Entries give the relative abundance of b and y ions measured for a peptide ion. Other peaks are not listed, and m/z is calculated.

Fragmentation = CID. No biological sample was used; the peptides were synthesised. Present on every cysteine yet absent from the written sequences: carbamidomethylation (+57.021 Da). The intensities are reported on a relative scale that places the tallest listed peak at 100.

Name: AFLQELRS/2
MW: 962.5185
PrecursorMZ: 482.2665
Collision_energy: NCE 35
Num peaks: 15
219.113 35 b2
262.151 12 y2
316.672 1 y5^2
332.197 19 b3
373.214 55 y6^2
375.235 15 y3
429.745 100 b7^2
446.748 7 y7^2
460.255 14 b4
504.278 31 y4
589.298 7 b5
632.336 50 y5
702.382 7 b6
745.420 53 y6
858.483 3 b7

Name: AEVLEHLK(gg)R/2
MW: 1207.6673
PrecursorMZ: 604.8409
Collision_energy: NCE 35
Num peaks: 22
175.119 9 y1
201.087 26 b2
300.155 29 b3
334.204 15 y4^2
340.174 2 b6^2
396.716 5 b7^2
398.725 11 y5^2
413.239 15 b4
417.257 36 y2
455.267 51 y6^2
504.801 100 y7^2
517.785 18 b8^2
530.341 41 y3
542.282 21 b5
569.322 25 y8^2
667.400 75 y4
679.341 25 b6
792.425 17 b7
796.442 55 y5
909.526 24 y6
1008.595 5 y7
1034.563 18 b8

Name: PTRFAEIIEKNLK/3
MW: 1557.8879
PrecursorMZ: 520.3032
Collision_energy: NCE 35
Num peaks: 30
147.113 1 y1
187.624 3 y3^2
199.108 7 b2
251.642 3 b4^2
260.197 4 y2
287.161 3 b5^2
316.192 3 y5^2
351.682 28 b6^2
355.209 6 b3
372.734 22 y6^2
374.240 14 y3
408.224 34 b7^2
429.276 78 y7^2
464.766 12 b8^2
493.798 51 y8^2
502.277 96 b4
529.287 4 b9^2
573.314 16 b5
593.335 12 b10^2
631.377 71 y5
650.356 35 b11^2
680.901 33 y11^2
702.357 81 b6
706.898 100 b12^2
731.425 20 y12^2
744.461 43 y6
815.441 50 b7
857.545 7 y7
928.525 8 b8
1057.568 6 b9

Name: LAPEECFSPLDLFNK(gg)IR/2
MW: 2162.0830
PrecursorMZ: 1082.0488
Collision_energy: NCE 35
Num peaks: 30
530.341 5 y3
540.266 2 b5
644.384 15 y4
700.297 3 b6
732.404 3 y11^2
791.452 14 y5
812.419 1 y12^2
847.365 7 b7
876.941 7 y13^2
904.536 25 y6
934.398 11 b8
938.451 2 b15^2
941.462 1 y14^2
989.988 100 y15^2
1019.563 13 y7
1025.507 19 y16^2
1031.450 2 b9
1132.647 1 y8
1144.534 3 b10
1229.700 47 y9
1259.561 10 b11
1316.732 30 y10
1372.645 3 b12
1463.801 11 y11
1519.714 2 b13
1623.831 7 y12
1633.757 1 b14
1752.874 3 y13
1875.895 1 b15
1988.979 5 b16

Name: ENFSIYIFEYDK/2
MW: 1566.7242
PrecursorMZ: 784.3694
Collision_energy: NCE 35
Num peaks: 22
244.093 1 b2
262.140 2 y2
391.161 2 b3
425.203 9 y3
545.776 5 y8^2
554.246 16 y4
589.292 1 y9^2
591.277 8 b5
662.827 4 y10^2
701.314 46 y5
719.848 7 y11^2
754.341 21 b6
814.398 25 y6
867.425 7 b7
977.461 100 y7
1014.493 6 b8
1090.546 11 y8
1143.536 1 b9
1177.578 19 y9
1306.599 2 b10
1324.646 4 y10
1421.626 4 b11

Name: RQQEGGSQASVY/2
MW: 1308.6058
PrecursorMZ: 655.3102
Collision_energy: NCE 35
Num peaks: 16
281.150 21 y2
368.182 7 y3
413.226 7 b3
439.219 7 y4
471.723 14 b9^2
515.239 31 b10^2
542.268 21 b4
564.773 100 b11^2
567.277 3 y5
599.290 3 b5
743.343 7 b7
768.352 3 y8
871.402 21 b8
942.439 38 b9
1029.471 41 b10
1128.539 7 b11

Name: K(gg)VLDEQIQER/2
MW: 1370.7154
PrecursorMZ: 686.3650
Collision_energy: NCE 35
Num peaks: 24
304.162 5 y2
342.214 19 b2
401.706 1 y6^2
414.217 5 b6^2
432.220 24 y3
455.298 24 b3
459.220 1 y7^2
470.759 2 b7^2
515.762 1 y8^2
534.788 3 b8^2
545.304 16 y4
565.296 3 y9^2
570.325 19 b4
599.309 3 b9^2
673.363 14 y5
699.367 4 b5
802.405 30 y6
827.426 8 b6
917.432 40 y7
940.510 12 b7
1030.516 100 y8
1068.568 7 b8
1129.585 4 y9
1197.611 9 b9